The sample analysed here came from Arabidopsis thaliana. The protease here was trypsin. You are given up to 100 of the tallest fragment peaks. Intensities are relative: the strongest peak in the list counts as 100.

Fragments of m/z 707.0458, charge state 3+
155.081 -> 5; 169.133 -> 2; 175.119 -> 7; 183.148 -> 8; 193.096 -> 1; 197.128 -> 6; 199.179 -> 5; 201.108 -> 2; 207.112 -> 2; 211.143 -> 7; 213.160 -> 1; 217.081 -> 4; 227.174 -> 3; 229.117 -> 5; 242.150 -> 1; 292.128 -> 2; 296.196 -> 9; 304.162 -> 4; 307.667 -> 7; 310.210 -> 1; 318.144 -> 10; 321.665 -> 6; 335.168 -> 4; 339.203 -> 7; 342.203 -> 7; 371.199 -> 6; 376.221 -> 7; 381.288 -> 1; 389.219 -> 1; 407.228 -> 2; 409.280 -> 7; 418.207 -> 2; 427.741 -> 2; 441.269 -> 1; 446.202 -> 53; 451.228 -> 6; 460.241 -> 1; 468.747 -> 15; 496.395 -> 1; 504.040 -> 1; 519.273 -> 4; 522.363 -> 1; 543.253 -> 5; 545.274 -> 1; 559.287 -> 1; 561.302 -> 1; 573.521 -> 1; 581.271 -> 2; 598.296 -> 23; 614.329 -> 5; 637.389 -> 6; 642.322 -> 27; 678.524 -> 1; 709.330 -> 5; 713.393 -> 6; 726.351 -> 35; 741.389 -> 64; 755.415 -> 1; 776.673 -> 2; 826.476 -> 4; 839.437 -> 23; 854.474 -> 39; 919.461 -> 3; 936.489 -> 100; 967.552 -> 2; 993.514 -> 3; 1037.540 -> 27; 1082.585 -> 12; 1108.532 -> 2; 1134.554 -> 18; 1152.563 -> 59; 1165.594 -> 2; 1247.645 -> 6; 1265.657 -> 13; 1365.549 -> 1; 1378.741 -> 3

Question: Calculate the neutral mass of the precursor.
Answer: 2118.116 Da, i.e. (m/z − 1.00728) × 3.

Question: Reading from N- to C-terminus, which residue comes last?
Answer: R = arginine.

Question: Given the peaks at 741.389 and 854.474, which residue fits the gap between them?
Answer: gap=113.085; residue=leucine or isoleucine (L/I); residue mass=113.084

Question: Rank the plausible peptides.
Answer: PGYQPVVLIDTPLQFFER (99%)

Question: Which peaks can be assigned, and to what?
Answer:
y7 936.489
b7 741.389
y9 1152.563
b4 446.202
b8 854.474
y5 726.351
b6 642.322
y8 1037.540
y4 598.296
y6 839.437
y9-H2O 1134.554
y7 2+ 468.747
y10 1265.657
b10 1082.585
b3 318.144
internal PVV 296.196
internal PL-CO 183.148
internal LID 342.203
y1 175.119
internal PLQ 339.203
internal PVVL 409.280
internal PL 211.143
a7 713.393
y3 451.228
y10-H2O 1247.645
internal PV 197.128
internal PVVLID 637.389
b2 155.081
b5 543.253
internal LI-CO 199.179
y5-NH3 709.330
internal ID 229.117
a6 614.329
internal DT 217.081
y2 304.162
y8 2+ 519.273
a8 826.476
y7-NH3 919.461
y11 1378.741
internal LI 227.174
internal PV-CO 169.133
b9 967.552
a4 418.207
internal YQ 292.128
y4-NH3 581.271
internal PVVLI 522.363
internal VLID 441.269
internal VL 213.160
internal LQ 242.150
internal LQF 389.219

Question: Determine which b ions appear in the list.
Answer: b2, b3, b4, b5, b6, b7, b8, b9 and b10.

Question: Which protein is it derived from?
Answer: Alpha,alpha-trehalose-phosphate synthase [UDP-forming] 5 (TPS5, O23617), residues 407 to 424.

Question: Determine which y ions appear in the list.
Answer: y1, y2, y3, y4, y5, y6, y7, y8, y9, y10 and y11.